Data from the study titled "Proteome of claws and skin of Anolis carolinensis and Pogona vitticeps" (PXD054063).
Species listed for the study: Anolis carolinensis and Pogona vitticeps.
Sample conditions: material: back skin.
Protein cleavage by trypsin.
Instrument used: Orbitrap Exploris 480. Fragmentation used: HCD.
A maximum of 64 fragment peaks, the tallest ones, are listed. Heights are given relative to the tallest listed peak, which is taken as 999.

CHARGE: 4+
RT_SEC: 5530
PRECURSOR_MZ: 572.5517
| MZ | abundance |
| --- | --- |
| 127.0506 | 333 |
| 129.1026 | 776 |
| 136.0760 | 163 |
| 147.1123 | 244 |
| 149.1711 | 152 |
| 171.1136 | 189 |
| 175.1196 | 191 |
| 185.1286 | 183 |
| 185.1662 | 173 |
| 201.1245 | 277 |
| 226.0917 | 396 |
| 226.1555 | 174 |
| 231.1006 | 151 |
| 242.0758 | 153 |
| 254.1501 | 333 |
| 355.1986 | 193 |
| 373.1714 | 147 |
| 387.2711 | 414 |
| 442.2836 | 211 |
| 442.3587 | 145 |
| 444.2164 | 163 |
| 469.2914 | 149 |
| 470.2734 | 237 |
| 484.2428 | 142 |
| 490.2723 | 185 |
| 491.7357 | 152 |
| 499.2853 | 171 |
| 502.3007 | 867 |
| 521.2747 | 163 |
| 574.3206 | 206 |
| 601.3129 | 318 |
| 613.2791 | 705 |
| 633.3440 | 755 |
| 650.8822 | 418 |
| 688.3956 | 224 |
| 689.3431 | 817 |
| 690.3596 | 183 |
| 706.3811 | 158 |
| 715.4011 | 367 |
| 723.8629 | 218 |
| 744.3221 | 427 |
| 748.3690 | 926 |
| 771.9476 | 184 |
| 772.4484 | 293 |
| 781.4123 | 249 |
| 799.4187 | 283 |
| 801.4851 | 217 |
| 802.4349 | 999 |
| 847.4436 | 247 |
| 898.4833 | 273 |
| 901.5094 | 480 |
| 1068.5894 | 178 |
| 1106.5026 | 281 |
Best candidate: KQNVMPTVVALGSDVDMDVLR - firm, 99%
Mods: none | Calculated mass: 2286.1712 Da | Mass error: +2.8 ppm | Matched intensity: 34% | Bonds covered: 13 of 20 | Protein's organism: Pogona vitticeps | Stretches of unproven order: K1-V4, P6-T7, G12-D14, V19-L20
Fragment annotation: 175.1196 (y1+); 387.2711 (y3+); 502.3007 (y4+); 633.3440 (y5+); 748.3690 (y6+); 847.4436 (y7+); 1106.5026 (y10+); 470.2734 (b4+); 601.3129 (b5+); 799.4187 (b7+); 898.4833 (b8+); 499.2853 (b9++); 1068.5894 (b10+); 781.4123 (b7-H2O+); 490.2723 (b9-H2O++); 373.1714 (LGSD internal)